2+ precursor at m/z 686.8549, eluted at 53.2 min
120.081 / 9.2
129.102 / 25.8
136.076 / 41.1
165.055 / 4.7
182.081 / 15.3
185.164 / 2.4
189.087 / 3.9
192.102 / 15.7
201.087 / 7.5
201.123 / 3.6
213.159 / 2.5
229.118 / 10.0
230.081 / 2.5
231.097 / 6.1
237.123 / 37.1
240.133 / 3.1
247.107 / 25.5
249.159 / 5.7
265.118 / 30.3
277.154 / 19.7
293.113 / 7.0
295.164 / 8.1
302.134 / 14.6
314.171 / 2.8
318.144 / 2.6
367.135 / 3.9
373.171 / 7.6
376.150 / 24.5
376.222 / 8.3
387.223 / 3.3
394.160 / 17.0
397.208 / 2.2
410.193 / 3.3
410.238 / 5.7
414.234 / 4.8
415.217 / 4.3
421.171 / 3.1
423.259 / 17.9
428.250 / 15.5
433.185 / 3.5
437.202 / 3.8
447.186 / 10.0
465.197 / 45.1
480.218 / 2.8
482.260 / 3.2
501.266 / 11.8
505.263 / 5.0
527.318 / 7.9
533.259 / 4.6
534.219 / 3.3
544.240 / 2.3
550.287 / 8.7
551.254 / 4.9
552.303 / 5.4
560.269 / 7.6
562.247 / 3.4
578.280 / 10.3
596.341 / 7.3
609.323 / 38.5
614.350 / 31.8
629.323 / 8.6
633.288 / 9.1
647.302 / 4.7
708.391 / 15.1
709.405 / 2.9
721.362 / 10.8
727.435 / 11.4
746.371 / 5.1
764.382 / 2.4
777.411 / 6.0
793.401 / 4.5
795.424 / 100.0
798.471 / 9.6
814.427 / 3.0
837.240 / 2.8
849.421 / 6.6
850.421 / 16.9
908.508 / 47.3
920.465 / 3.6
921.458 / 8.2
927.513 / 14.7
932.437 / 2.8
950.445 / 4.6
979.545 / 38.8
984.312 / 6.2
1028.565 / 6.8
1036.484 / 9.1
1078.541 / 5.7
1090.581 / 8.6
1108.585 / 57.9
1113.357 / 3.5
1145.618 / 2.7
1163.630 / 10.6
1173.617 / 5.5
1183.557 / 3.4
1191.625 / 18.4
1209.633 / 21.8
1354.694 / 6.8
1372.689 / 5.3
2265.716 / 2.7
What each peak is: y1 182.081, y2 295.164, y3 423.259, y4 552.303, y5 609.323, y6 708.391, y7 795.424, y8 908.508, y9 979.545, y10 1108.585, y11 1209.633, b2 265.118, b3 394.160, b4 465.197, b5 578.280, b7 764.382, b9 950.445, b10 1078.541, b11 1191.625, y2-H2O 277.154, y7-H2O 777.411, y10-H2O 1090.581, b2-H2O 247.107, b3-H2O 376.150, b4-H2O 447.186, b5-H2O 560.269, b6-H2O 647.302, b7-H2O 746.371, b9-H2O 932.437, b11-H2O 1173.617, a2 237.123, a4 437.202, a5 550.287, a11 1163.630, precursor 1372.689, int(EA) 201.087, int(IS) 201.123, int(TE) 231.097, int(TEA) 302.134, int(EAI) 314.171, int(SVGE) 373.171, int(VGEK) 414.234, int(TEAI) 415.217, int(GEKL) 428.250, imm. Y 136.076
Suggested sequence: YTEAISVGEKLY
Match probability: 99%
Lower-ranked matches: -
Modified residues: none
Calculated mass: 1371.6922 Da
Bonds covered: 11 of 11
From protein: CCR4-NOT transcription complex subunit 10 (CNOT10, Q9H9A5)
Species: Homo sapiens
Order taken from the database: none

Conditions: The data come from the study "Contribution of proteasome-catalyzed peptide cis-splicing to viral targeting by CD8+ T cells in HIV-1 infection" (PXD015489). The biological material was derived from Homo sapiens. No enzymatic digestion preceded the measurement of these peptides. Instrument: Orbitrap Fusion Lumos.